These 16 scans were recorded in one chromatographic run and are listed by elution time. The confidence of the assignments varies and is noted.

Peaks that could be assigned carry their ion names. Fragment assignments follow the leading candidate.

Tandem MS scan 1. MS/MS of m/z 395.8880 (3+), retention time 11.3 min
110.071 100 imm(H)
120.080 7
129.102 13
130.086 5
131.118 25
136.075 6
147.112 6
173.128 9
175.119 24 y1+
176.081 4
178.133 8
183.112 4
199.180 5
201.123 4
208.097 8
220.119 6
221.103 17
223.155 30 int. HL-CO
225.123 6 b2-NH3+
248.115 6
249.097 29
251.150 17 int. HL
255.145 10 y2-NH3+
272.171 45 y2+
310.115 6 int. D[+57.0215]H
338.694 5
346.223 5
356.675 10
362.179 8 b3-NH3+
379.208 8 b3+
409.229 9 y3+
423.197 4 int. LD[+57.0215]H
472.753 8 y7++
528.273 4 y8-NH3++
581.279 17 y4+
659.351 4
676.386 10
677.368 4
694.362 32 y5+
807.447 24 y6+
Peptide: LQHLLD[+57.0215]HPR, highly likely
Mods: carbamidomethylation on D6; Error: +0.6 ppm; Matched intensity: 64%; Cleavages seen: 7 of 8; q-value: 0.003; Species: Mus musculus; Observed mass: 1184.642 Da

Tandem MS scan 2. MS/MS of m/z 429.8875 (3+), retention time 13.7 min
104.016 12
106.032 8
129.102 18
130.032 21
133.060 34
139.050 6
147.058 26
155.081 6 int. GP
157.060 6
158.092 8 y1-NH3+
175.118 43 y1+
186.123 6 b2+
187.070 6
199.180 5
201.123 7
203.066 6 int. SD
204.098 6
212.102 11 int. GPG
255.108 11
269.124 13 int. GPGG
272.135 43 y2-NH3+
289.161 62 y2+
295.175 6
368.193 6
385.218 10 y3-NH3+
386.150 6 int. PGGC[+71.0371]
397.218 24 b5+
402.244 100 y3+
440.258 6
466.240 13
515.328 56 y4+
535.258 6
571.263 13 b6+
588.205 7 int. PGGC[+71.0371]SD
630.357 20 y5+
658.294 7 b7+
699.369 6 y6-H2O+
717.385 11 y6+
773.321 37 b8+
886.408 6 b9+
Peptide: KGPGGC[+71.0371]SDLLNR, highly likely
Mods: propionamide on C6; Error: +0.4 ppm; Matched intensity: 71%; Cleavages seen: 8 of 11; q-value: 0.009; Species: Mus musculus; Observed mass: 1286.641 Da

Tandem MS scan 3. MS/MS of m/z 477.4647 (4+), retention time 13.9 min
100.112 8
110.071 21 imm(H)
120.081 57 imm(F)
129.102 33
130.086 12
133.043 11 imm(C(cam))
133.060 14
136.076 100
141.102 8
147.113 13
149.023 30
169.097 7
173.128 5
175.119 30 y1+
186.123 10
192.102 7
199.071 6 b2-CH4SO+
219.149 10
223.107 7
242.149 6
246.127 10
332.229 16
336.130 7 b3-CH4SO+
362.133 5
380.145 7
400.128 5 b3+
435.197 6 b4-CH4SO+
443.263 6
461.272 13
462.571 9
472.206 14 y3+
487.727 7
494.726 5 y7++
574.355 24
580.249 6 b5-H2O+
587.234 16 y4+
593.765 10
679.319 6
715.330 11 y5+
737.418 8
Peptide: M[+15.9949]DHVVSSFC[+57.0215]IKN[+0.9840]C[+57.0215]HR, highly likely
Mods: oxidation on M1, carbamidomethylation on C9, deamidation on N12 and carbamidomethylation on C13; Error: +0.7 ppm; Matched intensity: 33%; Cleavages seen: 6 of 14; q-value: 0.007; Species: Mus musculus; Observed mass: 1905.830 Da

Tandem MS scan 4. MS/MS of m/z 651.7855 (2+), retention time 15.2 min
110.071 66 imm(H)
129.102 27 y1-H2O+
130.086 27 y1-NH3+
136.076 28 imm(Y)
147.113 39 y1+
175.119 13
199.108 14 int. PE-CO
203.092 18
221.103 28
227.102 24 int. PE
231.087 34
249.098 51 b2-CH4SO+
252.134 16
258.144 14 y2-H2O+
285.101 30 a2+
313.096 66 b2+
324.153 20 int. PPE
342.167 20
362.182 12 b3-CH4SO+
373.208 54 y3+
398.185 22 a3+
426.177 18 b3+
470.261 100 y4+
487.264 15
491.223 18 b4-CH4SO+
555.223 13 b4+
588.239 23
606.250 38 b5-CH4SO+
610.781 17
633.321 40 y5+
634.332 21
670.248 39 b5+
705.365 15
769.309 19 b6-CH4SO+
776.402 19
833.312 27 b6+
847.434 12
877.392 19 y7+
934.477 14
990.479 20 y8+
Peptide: [+27.9949]-M[+15.9949]HLEDYPPEK, more likely than not
Observed mass: 1301.556 Da

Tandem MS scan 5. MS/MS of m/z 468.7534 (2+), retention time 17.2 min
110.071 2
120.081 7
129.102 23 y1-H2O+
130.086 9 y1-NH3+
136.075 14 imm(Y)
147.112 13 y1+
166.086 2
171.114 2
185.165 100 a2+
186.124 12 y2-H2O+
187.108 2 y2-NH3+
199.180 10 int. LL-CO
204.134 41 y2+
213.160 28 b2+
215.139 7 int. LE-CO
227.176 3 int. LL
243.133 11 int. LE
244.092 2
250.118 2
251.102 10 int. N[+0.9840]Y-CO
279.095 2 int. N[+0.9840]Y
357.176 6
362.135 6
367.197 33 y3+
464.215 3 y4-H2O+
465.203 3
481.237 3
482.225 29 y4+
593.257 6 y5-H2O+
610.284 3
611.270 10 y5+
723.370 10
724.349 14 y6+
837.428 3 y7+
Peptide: VLLEN[+0.9840]YGK, almost certain
Mods: deamidation on N5; Error: -4.4 ppm; Matched intensity: 89%; Cleavages seen: 7 of 7; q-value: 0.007; Species: Mus musculus; Observed mass: 935.492 Da

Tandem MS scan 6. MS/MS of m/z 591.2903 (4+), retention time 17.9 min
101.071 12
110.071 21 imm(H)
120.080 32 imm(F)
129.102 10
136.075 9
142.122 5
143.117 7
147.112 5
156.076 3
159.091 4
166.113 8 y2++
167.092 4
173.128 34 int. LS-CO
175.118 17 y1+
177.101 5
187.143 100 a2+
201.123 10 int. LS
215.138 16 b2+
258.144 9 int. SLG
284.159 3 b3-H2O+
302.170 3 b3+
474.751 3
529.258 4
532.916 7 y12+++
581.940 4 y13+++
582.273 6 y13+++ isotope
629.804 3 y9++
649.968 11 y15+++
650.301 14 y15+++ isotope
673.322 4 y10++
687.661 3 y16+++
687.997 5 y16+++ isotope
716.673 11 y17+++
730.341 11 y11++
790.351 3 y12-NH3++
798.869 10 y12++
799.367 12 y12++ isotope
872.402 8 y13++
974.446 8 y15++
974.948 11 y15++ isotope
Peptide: TLSLGFFHNSPK[+57.0215]EEEEERR, less likely; TLSLGFFHNSPKE[+57.0215]EEEERR, less likely; TLSLGFFHNSPKEEEE[+57.0215]ERR, less likely; TLSLGFFHNSPKEEE[+57.0215]EERR, less likely
The site of the modification is ambiguous.
Observed mass: 2361.132 Da

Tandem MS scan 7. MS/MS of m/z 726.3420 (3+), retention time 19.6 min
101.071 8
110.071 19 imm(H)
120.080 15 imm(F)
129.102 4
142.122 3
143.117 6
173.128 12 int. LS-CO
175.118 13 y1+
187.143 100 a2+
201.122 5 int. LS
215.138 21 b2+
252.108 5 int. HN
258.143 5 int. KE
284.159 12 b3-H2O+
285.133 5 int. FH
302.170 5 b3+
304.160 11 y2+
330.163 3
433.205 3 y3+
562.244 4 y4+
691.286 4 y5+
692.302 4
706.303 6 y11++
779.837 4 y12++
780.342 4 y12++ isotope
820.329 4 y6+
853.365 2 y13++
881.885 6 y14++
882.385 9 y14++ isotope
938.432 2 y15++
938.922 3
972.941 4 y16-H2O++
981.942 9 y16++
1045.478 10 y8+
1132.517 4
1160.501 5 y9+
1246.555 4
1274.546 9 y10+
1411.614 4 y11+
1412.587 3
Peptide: TLSLGFFHNS[+27.9949]PKEEEEER, highly likely
Mods: formylation on S10; Error: -1.4 ppm; Matched intensity: 89%; Cleavages seen: 15 of 17; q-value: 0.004; Species: Mus musculus; Observed mass: 2176.004 Da

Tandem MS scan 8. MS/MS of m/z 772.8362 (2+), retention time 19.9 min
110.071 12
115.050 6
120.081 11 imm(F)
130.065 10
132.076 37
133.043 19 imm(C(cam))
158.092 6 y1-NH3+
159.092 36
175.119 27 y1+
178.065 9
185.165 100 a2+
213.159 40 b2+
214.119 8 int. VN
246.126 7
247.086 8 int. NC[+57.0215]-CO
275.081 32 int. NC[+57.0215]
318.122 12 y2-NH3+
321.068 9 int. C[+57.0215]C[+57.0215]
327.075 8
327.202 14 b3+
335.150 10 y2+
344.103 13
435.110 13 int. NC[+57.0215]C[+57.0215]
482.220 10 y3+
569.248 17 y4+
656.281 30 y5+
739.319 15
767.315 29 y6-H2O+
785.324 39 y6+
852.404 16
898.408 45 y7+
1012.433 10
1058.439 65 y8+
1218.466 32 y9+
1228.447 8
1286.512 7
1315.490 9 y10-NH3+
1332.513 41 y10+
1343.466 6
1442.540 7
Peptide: LVNC[+57.0215]C[+57.0215]LT[+27.9949]SSFC[+57.0215]R, highly likely
Mods: carbamidomethylation on C4, carbamidomethylation on C5, formylation on T7 and carbamidomethylation on C11; Error: -0.2 ppm; Matched intensity: 75%; Cleavages seen: 10 of 11; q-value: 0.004; Species: Mus musculus; Observed mass: 1543.658 Da

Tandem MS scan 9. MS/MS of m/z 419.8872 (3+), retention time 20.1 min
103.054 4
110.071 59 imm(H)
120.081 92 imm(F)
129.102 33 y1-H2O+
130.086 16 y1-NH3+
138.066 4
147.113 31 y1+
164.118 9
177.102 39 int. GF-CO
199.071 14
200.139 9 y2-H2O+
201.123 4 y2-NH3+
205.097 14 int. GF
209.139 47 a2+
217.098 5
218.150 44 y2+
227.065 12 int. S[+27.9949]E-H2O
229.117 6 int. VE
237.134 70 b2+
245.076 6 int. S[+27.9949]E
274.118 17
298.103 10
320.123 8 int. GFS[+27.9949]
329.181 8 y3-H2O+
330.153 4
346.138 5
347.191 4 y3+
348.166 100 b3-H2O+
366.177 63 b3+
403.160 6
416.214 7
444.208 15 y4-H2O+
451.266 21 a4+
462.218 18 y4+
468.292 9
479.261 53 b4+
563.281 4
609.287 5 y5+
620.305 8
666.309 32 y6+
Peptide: HVEILGFS[+27.9949]EAK, highly likely
Mods: formylation on S8; Error: -0.3 ppm; Matched intensity: 88%; Cleavages seen: 9 of 10; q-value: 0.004; Species: Mus musculus; Observed mass: 1256.640 Da

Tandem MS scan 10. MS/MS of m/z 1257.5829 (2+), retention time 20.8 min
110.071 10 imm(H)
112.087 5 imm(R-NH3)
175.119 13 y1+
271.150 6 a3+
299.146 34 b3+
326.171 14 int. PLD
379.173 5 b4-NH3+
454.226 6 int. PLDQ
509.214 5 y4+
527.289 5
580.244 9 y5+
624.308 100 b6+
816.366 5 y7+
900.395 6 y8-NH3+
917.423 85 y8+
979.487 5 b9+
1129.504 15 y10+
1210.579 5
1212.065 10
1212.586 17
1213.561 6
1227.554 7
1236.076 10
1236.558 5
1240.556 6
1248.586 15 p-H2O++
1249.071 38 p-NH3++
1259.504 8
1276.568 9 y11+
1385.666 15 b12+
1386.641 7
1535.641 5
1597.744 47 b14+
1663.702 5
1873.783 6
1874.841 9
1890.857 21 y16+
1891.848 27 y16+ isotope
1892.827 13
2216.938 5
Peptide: [+27.9949]-GGRPLDQVQC[+57.0215]VFPDTHVAC[+57.0215]SSR, highly likely
Mods: formylation on the N-terminus, carbamidomethylation on C10 and carbamidomethylation on C19; Error: -1.1 ppm; Matched intensity: 79%; Cleavages seen: 10 of 21; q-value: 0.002; Species: Mus musculus; Observed mass: 2513.151 Da

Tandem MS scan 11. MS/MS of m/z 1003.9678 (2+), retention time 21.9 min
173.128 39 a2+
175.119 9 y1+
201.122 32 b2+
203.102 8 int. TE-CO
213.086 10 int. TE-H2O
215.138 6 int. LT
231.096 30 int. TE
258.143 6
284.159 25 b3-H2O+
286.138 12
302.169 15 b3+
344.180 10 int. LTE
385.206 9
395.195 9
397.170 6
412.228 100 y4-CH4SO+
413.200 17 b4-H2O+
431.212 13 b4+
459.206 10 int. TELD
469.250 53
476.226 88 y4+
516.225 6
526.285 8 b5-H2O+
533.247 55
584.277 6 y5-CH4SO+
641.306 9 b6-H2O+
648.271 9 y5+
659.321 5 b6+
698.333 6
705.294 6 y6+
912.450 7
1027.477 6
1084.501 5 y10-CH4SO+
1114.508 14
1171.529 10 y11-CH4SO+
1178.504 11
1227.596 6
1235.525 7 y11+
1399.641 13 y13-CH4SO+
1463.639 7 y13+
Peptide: SLTELDLSDNTLGD[+57.0215]PGM[+15.9949]R, about even; SLTELDLSDNTLGD[+57.0215]P[+15.9949]GMR, less likely
The site of the modification is ambiguous.
Observed mass: 2005.921 Da

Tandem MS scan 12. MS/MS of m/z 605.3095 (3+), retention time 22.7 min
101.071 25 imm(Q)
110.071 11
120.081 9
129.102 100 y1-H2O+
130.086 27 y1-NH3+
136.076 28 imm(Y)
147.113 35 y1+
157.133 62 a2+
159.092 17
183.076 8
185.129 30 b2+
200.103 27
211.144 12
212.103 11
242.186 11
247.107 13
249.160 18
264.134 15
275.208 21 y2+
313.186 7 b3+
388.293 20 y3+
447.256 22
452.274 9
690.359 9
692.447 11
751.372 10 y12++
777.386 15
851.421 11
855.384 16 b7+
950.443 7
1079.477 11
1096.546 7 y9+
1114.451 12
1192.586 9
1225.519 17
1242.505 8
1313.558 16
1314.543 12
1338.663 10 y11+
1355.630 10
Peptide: LAQYLEDLEDVDLKK, carrying a sodium ion in place of a proton (+21.982 Da) at an undetermined site, highly likely
Species: Mus musculus; Observed mass: 1812.907 Da

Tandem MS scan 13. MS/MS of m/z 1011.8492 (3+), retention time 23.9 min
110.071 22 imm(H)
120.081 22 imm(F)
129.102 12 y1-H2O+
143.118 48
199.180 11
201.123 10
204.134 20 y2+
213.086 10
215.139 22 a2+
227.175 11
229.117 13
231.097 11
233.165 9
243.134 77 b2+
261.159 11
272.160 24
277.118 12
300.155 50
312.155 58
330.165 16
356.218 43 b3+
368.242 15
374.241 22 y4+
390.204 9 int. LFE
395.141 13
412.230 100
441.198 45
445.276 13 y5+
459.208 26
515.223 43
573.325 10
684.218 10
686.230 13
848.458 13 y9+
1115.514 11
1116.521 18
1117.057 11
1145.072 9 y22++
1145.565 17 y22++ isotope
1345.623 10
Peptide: LELLFEPEDGHSEPVH[+57.0215]TVVFQGAAGIGK, less likely; LELLFEPEDGH[+57.0215]SEPVHTVVFQGAAGIGK, less likely; LELLFEPED[+57.0215]GHSEPVHTVVFQGAAGIGK, less likely; LELLFEPE[+57.0215]DGHSEPVHTVVFQGAAGIGK, less likely
The site of the modification is ambiguous.
Observed mass: 3032.526 Da

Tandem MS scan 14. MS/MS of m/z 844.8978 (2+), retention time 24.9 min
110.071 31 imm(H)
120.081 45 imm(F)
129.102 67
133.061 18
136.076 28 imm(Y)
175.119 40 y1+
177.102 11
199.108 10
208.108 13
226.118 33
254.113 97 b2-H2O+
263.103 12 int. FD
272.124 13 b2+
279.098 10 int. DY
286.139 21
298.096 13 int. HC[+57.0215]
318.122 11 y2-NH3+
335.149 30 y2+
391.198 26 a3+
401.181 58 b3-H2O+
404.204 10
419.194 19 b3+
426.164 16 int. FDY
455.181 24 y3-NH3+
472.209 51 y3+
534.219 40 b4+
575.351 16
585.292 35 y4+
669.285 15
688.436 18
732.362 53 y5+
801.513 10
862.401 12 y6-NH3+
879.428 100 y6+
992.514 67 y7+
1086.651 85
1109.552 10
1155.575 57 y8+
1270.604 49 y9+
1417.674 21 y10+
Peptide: [+27.9949]-DKFDYLFFIHC[+57.0215]R, highly likely
Mods: formylation on the N-terminus and carbamidomethylation on C11; Error: -0.4 ppm; Matched intensity: 74%; Cleavages seen: 10 of 11; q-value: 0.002; Species: Mus musculus; Observed mass: 1687.781 Da

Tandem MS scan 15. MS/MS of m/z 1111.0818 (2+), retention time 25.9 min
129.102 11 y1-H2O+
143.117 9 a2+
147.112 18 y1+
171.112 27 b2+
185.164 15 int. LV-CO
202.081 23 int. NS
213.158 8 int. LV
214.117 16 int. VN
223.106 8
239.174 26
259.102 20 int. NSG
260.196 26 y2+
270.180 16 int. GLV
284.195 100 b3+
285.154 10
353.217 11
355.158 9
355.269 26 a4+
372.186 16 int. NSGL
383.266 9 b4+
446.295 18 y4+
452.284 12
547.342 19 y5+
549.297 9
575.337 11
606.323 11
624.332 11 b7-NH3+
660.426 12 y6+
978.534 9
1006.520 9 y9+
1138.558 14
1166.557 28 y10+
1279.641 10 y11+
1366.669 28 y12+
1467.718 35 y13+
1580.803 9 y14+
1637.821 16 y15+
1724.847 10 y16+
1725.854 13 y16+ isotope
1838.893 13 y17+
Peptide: LGLVNSGLTSIC[+57.0215]C[+57.0215]S[+27.9949]ALTSVLK, more likely than not
Observed mass: 2220.149 Da

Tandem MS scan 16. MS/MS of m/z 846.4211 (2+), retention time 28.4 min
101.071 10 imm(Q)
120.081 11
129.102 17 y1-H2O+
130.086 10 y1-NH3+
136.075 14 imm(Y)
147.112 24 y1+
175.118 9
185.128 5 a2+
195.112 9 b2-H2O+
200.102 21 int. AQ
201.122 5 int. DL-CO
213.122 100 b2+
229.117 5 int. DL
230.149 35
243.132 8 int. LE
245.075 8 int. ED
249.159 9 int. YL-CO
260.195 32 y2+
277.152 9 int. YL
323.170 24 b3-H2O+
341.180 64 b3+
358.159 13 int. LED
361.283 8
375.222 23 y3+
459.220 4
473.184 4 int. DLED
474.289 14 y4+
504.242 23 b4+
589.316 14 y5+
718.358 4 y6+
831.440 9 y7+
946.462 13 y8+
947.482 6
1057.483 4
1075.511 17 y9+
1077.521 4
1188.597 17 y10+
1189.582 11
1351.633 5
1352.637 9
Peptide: [+27.9949]-LAQYLEDLEDVDLK, highly likely
Mods: formylation on the N-terminus; Error: -1.5 ppm; Matched intensity: 83%; Cleavages seen: 12 of 13; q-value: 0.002; Species: Mus musculus; Observed mass: 1690.828 Da

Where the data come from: Sample organism: Mus musculus. Digestion was done with trypsin. The peptide ions were fragmented by HCD; the mass spectrometer was Q Exactive HF.